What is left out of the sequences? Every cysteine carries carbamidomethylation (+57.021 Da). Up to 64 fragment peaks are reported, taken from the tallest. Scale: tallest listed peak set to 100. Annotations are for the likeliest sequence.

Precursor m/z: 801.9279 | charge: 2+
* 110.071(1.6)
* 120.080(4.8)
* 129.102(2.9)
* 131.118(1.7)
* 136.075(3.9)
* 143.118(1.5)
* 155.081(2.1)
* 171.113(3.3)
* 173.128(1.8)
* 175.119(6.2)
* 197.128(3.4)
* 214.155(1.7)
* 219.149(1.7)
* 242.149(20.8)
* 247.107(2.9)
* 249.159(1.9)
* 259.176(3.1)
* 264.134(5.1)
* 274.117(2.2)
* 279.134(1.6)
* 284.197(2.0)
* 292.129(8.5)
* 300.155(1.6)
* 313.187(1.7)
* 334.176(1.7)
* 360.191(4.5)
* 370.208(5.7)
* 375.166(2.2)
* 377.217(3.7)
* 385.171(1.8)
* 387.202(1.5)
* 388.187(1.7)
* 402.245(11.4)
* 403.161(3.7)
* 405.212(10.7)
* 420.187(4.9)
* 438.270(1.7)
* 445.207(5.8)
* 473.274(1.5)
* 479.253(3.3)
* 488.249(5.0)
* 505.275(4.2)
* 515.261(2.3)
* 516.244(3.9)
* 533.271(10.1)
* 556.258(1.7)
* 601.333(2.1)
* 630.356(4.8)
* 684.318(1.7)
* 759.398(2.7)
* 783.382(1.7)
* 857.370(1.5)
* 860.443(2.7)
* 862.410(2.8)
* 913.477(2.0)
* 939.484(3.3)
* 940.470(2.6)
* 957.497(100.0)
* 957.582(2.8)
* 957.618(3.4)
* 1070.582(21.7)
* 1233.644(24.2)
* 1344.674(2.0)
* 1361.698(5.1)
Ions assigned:
175.119: y1
402.245: y3
630.356: y5
759.398: y6
860.443: y7
957.497: y8
479.253: y8 2+
1070.582: y9
1233.644: y10
1361.698: y11
242.149: b3
370.208: b4
533.271: b5
939.484: y8-H2O
940.470: y8-NH3
1344.674: y11-NH3
515.261: b5-H2O
516.244: b5-NH3
214.155: a3
505.275: a5
264.134: int QY-CO
292.129: int QY
313.187: int AIQ
405.212: int IQY
556.258: int PTELD
684.318: int PTELDQ
136.075: Imm-Y
Assignment: GAIQYIPTELDQVR [high]
Calculated mass: 1601.8413 Da
Backbone bonds with an ion: 9 of 13
Neutral mass: 1601.841 Da
Residues whose order the peaks leave open: G1-I3, L10-D11, Q12-V13

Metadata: The sample originates from Homo sapiens. The sample: clinical group: histologically normal; time: adult; material: B cells; extract: basic reversed-phase peptide fractionation; method: basic reversed-phase fractionation, LTQ Orbitrap Elite; fraction: 08. Fragmentation method: HCD.